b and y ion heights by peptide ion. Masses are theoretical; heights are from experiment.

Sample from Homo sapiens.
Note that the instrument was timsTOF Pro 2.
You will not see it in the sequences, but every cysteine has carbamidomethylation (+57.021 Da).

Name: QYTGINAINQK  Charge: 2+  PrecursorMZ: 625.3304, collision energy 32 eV
```text
292.129 / 29 "b2"
389.214 / 38 "y3"
393.177 / 26 "b3"
502.298 / 47 "y4"
573.336 / 61 "y5"
687.378 / 100 "y6"
800.462 / 35 "y7"
857.484 / 35 "y8"
861.446 / 19 "b8"
958.532 / 51 "y9"
975.489 / 5 "b9"
1103.548 / 29 "b10"
1121.595 / 22 "y10"
```

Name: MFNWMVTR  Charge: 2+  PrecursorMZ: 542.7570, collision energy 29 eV
```text
279.116 / 10 "b2"
375.235 / 66 "y3"
393.159 / 51 "b3"
506.276 / 67 "y4"
579.238 / 11 "b4"
692.355 / 100 "y5"
806.398 / 76 "y6"
953.466 / 49 "y7"
```

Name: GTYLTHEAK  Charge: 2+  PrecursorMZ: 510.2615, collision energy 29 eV
```text
218.150 / 8 "y2"
322.140 / 4 "b3"
435.224 / 5 "b4"
484.251 / 25 "y4"
536.271 / 7 "b5"
585.299 / 100 "y5"
802.373 / 9 "b7"
873.410 / 4 "b8"
```

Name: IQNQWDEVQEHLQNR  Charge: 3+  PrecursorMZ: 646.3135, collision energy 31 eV
```text
242.150 / 68 "b2"
334.185 / 29 "y5++"
356.193 / 28 "b3"
417.220 / 17 "y3"
462.736 / 10 "y7++"
484.251 / 16 "b4"
512.270 / 21 "y8++"
530.305 / 29 "y4"
576.791 / 39 "y9++"
634.305 / 32 "y10++"
667.363 / 29 "y5"
670.331 / 18 "b5"
704.318 / 23 "b11++"
727.345 / 36 "y11++"
791.374 / 42 "y12++"
796.406 / 24 "y6"
824.889 / 19 "b13++"
848.395 / 100 "y13++"
912.425 / 22 "y14++"
914.400 / 11 "b7"
924.465 / 10 "y7"
1023.533 / 14 "y8"
1141.527 / 3 "b9"
1152.576 / 16 "y9"
1267.603 / 23 "y10"
1453.682 / 15 "y11"
```

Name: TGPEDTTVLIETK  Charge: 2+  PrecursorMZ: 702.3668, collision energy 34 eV
```text
248.160 / 12 "y2"
256.129 / 32 "b3"
377.203 / 100 "y3"
385.172 / 31 "b4"
490.287 / 30 "y4"
500.199 / 23 "b5"
601.246 / 24 "b6"
603.371 / 37 "y5"
702.294 / 22 "b7"
702.440 / 28 "y6"
801.362 / 27 "b8"
803.487 / 31 "y7"
904.535 / 11 "y8"
914.447 / 29 "b9"
1019.562 / 50 "y9"
1027.531 / 14 "b10"
1148.604 / 21 "y10"
1156.573 / 13 "b11"
1245.657 / 24 "y11"
```